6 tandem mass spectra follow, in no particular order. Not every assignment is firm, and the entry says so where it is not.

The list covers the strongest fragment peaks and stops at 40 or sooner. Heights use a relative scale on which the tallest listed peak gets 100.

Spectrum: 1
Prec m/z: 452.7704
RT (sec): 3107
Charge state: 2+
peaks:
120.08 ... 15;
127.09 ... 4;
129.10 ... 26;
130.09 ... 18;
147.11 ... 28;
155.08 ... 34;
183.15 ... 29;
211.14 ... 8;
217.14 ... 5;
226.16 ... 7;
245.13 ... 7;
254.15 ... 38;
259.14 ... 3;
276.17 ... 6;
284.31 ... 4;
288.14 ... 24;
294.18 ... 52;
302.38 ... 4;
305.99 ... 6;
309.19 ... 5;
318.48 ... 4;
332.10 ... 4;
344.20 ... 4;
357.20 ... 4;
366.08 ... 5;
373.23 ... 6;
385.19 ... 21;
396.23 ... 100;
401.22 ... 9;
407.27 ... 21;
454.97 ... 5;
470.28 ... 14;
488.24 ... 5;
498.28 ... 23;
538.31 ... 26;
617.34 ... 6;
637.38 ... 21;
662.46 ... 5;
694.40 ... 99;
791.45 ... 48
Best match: LPGVMLFK [0.99]
PTMs: none | Intensity explained: 90% | Observed mass: 903.526 Da | Residues the ladder does not order: none
Ion assignments: imm. F at 120.08; internal PG-CO at 127.09; y(1)-H2O at 129.10; y(1)-NH3 at 130.09; y(1) at 147.11; internal PG at 155.08; a(2) at 183.15; b(2) at 211.14; internal ML-CO at 217.14; internal ML at 245.13; internal PGV at 254.15; y(2)-H2O at 276.17; internal GVM at 288.14; y(2) at 294.18; internal VML at 344.20; internal PGVM at 385.19; y(7)^2 at 396.23; internal GVML at 401.22; y(3) at 407.27; a(5) at 470.28; b(5) at 498.28; y(4) at 538.31; y(5) at 637.38; y(6) at 694.40; y(7) at 791.45

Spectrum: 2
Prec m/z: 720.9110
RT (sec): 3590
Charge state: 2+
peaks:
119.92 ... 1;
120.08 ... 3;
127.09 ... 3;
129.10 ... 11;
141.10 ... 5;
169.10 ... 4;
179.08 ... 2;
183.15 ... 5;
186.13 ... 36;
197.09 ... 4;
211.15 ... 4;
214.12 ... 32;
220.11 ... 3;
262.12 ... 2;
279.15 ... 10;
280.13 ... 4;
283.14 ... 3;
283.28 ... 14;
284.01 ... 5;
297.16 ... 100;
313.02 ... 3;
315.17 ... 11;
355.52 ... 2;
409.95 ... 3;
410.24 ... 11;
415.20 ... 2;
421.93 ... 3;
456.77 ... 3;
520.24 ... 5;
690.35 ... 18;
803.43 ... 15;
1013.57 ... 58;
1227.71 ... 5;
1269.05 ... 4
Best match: NVTIPIIGLN[Deamidated]NSGK [0.50]; alternatively NVTIPIIGLNN[Deamidated]SGK [0.40]
Localization is not certain.
Observed mass: 1439.807 Da
Ion assignments, taking the likeliest candidate: y(1)-H2O at 129.10; internal IP-CO at 183.15; a(2) at 186.13; b(2)-NH3 at 197.09; internal IP at 211.15; b(2) at 214.12; b(3)-H2O at 297.16; b(3) at 315.17; b(4)-H2O at 410.24; y(5) at 520.24; y(7) at 690.35; y(8) at 803.43; y(10) at 1013.57; y(12) at 1227.71

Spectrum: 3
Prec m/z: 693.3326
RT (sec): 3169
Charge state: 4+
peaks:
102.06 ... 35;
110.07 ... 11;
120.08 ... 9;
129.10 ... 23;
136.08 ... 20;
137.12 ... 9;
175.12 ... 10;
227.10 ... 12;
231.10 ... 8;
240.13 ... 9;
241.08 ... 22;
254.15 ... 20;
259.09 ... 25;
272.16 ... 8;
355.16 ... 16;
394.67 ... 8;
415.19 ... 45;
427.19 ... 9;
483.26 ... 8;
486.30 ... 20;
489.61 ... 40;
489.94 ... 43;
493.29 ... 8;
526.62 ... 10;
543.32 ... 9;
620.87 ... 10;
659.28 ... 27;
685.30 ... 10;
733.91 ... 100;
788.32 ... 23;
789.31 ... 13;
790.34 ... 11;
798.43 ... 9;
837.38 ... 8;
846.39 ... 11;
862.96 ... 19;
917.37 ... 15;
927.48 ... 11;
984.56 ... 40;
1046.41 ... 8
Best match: REEPM[Oxidation]EEEEEPEQKPC[Carbamidomethyl]LKPTLR [0.99]
PTMs: oxidation on M5 and carbamidomethylation on C16 | Intensity explained: 74% | Observed mass: 2769.301 Da | Residues the ladder does not order: R1-E3, P4-M5, P11-E12, Q13-K14, P15-K18, P19-L21
Ion assignments: imm. E at 102.06; y(1) at 175.12; internal EP at 227.10; internal EE-CO at 231.10; internal EE-H2O at 241.08; internal EE at 259.09; internal PEQ at 355.16; b(6)^2 at 394.67; b(3) at 415.19; internal PEQK at 483.26; y(4) at 486.30; y(12)^3 at 489.61; y(12)^3 isotope at 489.94; y(10)^2 at 620.87; b(5) at 659.28; y(12)^2 at 733.91; b(6) at 788.32; y(13)^2 at 798.43; y(14)^2 at 862.96; b(7) at 917.37; y(15)^2 at 927.48; y(8) at 984.56; b(8) at 1046.41

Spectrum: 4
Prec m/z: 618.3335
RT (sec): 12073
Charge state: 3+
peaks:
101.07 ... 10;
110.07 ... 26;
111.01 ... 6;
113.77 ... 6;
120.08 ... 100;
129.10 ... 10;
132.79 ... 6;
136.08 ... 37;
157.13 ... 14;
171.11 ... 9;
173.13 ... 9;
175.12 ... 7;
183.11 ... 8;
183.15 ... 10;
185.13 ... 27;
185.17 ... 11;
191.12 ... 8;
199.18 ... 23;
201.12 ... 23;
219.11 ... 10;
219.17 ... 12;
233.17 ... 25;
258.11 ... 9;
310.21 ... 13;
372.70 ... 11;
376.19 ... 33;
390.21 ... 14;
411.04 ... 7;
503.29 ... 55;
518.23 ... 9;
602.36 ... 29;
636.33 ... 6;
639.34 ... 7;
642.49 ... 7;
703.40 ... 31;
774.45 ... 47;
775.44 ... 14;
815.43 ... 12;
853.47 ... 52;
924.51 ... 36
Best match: LFDIFSQ[Deamidated]QVATVIQSR [0.50]; alternatively LFDIFSQQ[Deamidated]VATVIQSR [0.45]
Localization is not certain.
Observed mass: 1851.979 Da
Ion assignments, taking the likeliest candidate: imm. Q at 101.07; imm. F at 120.08; internal VA at 171.11; internal TV-CO at 173.13; y(1) at 175.12; internal TV-H2O at 183.11; internal TV at 201.12; a(2) at 233.17; internal Q[Deamidated]Q at 258.11; b(3) at 376.19; y(3) at 390.21; y(4) at 503.29; y(5) at 602.36; b(5) at 636.33; y(6) at 703.40; y(7) at 774.45

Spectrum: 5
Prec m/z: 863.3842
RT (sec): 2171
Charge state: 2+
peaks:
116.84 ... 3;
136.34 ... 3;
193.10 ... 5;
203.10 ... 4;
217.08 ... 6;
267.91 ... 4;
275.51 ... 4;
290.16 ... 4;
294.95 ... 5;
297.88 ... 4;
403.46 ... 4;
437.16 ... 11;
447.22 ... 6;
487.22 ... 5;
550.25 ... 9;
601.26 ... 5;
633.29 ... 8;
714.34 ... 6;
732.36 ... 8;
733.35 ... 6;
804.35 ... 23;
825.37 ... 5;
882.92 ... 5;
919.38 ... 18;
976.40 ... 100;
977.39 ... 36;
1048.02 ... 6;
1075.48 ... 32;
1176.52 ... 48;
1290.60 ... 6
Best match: GYDTLTVGDGGQDGDQK [0.90]
PTMs: none | Intensity explained: 70% | Observed mass: 1724.754 Da | Residues the ladder does not order: G1-T4, G10-D13, G14-K17
Ion assignments: a(2) at 193.10; internal DT at 217.08; b(4) at 437.16; y(4) at 447.22; b(5) at 550.25; b(6)-H2O at 633.29; b(7)-H2O at 732.36; y(8) at 804.35; y(9) at 919.38; y(10) at 976.40; y(11) at 1075.48; y(12) at 1176.52

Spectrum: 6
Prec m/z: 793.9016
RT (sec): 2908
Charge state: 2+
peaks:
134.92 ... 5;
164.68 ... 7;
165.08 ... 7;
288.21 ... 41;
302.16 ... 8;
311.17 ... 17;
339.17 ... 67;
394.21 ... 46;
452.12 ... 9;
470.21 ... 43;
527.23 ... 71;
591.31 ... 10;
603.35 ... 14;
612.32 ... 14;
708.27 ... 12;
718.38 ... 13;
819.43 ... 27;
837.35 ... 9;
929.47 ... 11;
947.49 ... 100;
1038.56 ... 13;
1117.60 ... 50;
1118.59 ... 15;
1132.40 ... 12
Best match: [Gln->pyro-Glu]-QNLMGIQTDSIDLR [0.99]
PTMs: cyclisation to pyroglutamate on the N-terminus | Intensity explained: 73% | Observed mass: 1585.789 Da | Residues the ladder does not order: Q1-L3, S10-D12, L13-R14
Ion assignments: y(2) at 288.21; a(3) at 311.17; b(3) at 339.17; b(4) at 470.21; b(5) at 527.23; y(5) at 603.35; y(6) at 718.38; y(7) at 819.43; y(8)-H2O at 929.47; y(8) at 947.49; y(10) at 1117.60

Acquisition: Sampled organism(s): Homo sapiens. The digesting enzyme was trypsin. These are HCD spectra.